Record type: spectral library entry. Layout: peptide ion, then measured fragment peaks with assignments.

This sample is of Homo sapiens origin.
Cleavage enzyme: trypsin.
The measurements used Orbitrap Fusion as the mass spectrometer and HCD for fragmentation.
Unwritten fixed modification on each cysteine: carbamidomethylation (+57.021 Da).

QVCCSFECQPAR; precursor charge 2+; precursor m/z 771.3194
120.080 79 imm. F
127.039 110
127.086 74
133.042 260 imm. C(cam)
143.081 68
143.117 55
145.049 96
145.097 165
155.081 65
171.076 180
173.441 111
173.450 240
175.118 129 y1
178.064 95
182.128 192
183.112 186
188.103 60
200.139 440 a2
210.123 148 b2-H2O
211.107 59 b2-NH3
228.134 126 b2
242.113 56
300.118 42
321.069 106 CC internal
326.181 84 y3-NH3
343.208 399 y3
370.154 90 b3-H2O
371.138 289 b3-NH3
388.164 104 b3
408.100 48 CCS internal
440.160 58
471.266 98 y4
509.180 88
527.188 62
569.290 63
620.305 88
631.298 365 y5
648.752 43 y10-H2O²⁺
657.755 59 y10²⁺
679.349 47
692.355 67
760.340 398 y6
762.312 899 p-H2O²⁺
767.367 53
773.380 57
773.715 73
777.408 40
842.917 44
901.435 49
907.408 440 y7
921.433 42
928.944 98
929.450 138
936.429 50
950.469 42
967.478 51
994.440 722 y8
1030.008 44
1137.453 61 y9-NH3
1154.471 577 y9
1160.067 71
1170.591 44
1297.468 56 y10-NH3
1314.500 999 y10
Conf.: 0.99

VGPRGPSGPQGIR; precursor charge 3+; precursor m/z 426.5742
112.087 20 imm. R-NH3
115.086 42
127.086 87 GP-CO internal
129.102 65 a2
143.117 38
155.081 56 GP internal
157.097 59 b2
158.092 48 y1-NH3
173.445 84
175.118 150 y1
190.623 29
198.123 23 PQ-CO internal
226.118 36 PQ internal
237.134 29
246.158 27
254.161 25 PR internal
268.668 51
277.158 68 y5-NH3²⁺
283.140 22 GPQ internal
285.671 174 y5²⁺
288.203 22 y2
294.156 28
303.179 22
310.187 26
311.181 41 GPR internal
340.695 23
345.224 268 y3
368.203 24 GPRG internal
410.250 20 b4
437.261 27
455.271 21 y4-H2O
456.256 117 y4-NH3
467.272 43 b5
473.282 231 y4
495.267 21 PRGPS internal
524.294 23
534.277 39
535.297 21
552.291 87 PRGPSG internal
552.800 55 y11-NH3²⁺
561.311 287 y11²⁺
570.335 162 y5
572.306 36
580.816 73 y12-H2O²⁺
581.311 171 y12-NH3²⁺
583.325 27
589.822 999 y12²⁺
591.298 27
609.309 87
623.360 60 a7
627.356 79 y6
633.345 25 b7-H2O
651.356 30 b7
680.382 118 a8
690.366 33 b8-H2O
708.377 230 b8
714.388 73 y7
806.425 20
811.439 46 y8
834.417 34
868.461 157 y9
891.441 28
976.526 34
1007.531 41 y10-NH3
Conf.: 0.99